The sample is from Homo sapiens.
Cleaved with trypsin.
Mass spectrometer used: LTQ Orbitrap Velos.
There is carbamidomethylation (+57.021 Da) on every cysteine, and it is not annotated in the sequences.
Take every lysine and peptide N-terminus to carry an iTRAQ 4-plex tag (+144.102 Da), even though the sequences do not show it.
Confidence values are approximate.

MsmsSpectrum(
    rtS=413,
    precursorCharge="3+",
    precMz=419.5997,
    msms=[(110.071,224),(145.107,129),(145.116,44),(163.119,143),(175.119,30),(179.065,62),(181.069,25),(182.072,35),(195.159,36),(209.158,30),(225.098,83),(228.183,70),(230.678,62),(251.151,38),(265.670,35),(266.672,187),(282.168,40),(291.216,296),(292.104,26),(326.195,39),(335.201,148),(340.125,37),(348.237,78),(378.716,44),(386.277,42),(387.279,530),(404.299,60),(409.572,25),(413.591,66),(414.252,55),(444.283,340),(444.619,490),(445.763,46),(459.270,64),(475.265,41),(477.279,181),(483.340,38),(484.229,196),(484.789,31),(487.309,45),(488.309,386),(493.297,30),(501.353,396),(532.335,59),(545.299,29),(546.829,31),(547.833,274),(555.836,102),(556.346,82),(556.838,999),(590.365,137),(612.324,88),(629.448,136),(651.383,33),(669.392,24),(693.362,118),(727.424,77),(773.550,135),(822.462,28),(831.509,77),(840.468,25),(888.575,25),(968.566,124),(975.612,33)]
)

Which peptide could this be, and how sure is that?
HSDKPLK - 90%

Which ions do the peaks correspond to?
immonium H at 110.071 | b1 at 282.168 | y1 at 291.216 | b4^2 at 378.716 | y4^2 at 387.279 | y2 at 404.299 | precursor-H2O^3 at 413.591 | internal-SDK at 475.265 | y3-H2O at 483.340 | b3 at 484.229 | y6^2 at 488.309 | y3 at 501.353 | y4 at 773.550 | y5 at 888.575 | y6 at 975.612